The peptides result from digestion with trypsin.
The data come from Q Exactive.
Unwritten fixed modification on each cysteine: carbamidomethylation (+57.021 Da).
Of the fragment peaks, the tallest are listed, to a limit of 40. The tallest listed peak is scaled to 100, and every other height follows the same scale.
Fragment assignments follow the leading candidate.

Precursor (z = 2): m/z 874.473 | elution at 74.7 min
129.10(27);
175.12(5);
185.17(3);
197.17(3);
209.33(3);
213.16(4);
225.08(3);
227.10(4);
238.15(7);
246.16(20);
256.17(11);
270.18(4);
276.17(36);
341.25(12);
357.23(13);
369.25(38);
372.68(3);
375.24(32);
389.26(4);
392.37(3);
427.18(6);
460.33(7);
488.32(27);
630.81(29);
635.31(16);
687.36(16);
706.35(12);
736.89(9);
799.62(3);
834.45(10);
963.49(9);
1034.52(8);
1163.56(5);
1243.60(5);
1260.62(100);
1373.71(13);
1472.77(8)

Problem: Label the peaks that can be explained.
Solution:
ion	m/z
y_1	175.12
y_2	246.16
y_5	635.31
y_6	706.35
y_7	834.45
y_8	963.49
y_9	1034.52
y_10	1163.56
y_11	1260.62
y_11++	630.81
y_12	1373.71
y_12++	687.36
y_13	1472.77
y_13++	736.89
b_2	276.17
b_3	375.24
b_4	488.32
y_11-NH3	1243.60
b_3-H2O	357.23
a_4	460.33
int. VL-CO	185.17
int. VL	213.16
int. PE	227.10
int. KVL	341.25
int. PEAE	427.18

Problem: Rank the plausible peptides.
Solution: FKVLPEAEKAPYEAR
Conf.: confident, 99%

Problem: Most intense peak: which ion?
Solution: The ion observed at m/z 1260.62 is y_11. It represents the last 11 residues (PEAEKAPYEAR), charge 1+.

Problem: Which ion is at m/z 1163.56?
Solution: At m/z 1163.56 the ion is y_10, which denotes the last 10 residues (EAEKAPYEAR), charge 1+.

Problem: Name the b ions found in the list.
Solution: b2, b3 and b4.

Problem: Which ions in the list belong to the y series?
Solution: y1, y2, y5, y6, y7, y8, y9, y10, y11, y12 and y13.